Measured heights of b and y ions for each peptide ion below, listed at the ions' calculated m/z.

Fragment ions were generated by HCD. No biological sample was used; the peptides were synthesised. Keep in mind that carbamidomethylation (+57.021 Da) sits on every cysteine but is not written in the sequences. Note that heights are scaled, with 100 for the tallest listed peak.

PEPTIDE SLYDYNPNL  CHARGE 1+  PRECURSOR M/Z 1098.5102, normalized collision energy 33
201.123 41 b2
246.145 26 y2
343.198 100 y3
364.187 10 b3
457.241 11 y4
479.214 34 b4
642.277 7 b5
756.320 4 b6
853.373 4 b7

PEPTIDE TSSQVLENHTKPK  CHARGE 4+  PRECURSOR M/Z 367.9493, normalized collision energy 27
147.113 17 y1
189.087 30 b2
244.166 38 y2
305.687 13 y5^2+
362.709 24 y6^2+
404.178 28 b4
409.211 16 b11^3+
427.230 52 y7^2+
473.308 16 y4
483.772 100 y8^2+
503.246 15 b5
610.367 18 y5
724.410 15 y6

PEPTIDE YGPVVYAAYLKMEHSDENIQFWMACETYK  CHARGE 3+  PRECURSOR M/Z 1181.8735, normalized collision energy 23
147.113 8 y1
310.176 10 y2
318.145 16 b3
411.224 11 y3
417.213 48 b4
516.282 58 b5
540.266 11 y4
679.345 15 b6
700.297 22 y5
750.382 19 b7
771.334 32 y6
811.905 8 b14^2+
821.419 18 b8
855.421 11 b15^2+
902.375 38 y7
912.935 13 b16^2+
977.456 12 b17^2+
984.483 13 b9
1029.938 11 y16^2+
1034.478 29 b18^2+
1088.454 46 y8
1091.020 40 b19^2+
1094.459 7 y17^2+
1097.567 8 b10
1155.049 38 b20^2+
1224.027 25 y19^2+
1228.583 45 b21^2+
1235.522 52 y9
1280.569 17 y20^2+
1321.623 10 b22^2+
1362.101 21 y21^2+
1363.581 46 y10
1387.143 18 b23^2+
1397.619 28 y22^2+
1422.662 8 b24^2+
1433.138 43 y23^2+
1476.665 8 y11
1485.745 7 b13
1514.669 100 y24^2+
1564.203 59 y25^2+
1590.708 7 y12
1617.722 8 b27^2+
1719.750 10 y13

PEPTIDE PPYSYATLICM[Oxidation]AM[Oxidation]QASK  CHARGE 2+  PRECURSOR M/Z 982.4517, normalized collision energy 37
147.113 41 y1
195.113 30 b2
234.145 38 y2
305.182 40 y3
358.176 62 b3
433.241 16 y4
445.208 55 b4
580.276 55 y5
608.271 32 b5
651.313 42 y6
679.309 40 b6
780.356 46 b7
893.440 100 b8
1006.524 82 b9
1166.555 35 b10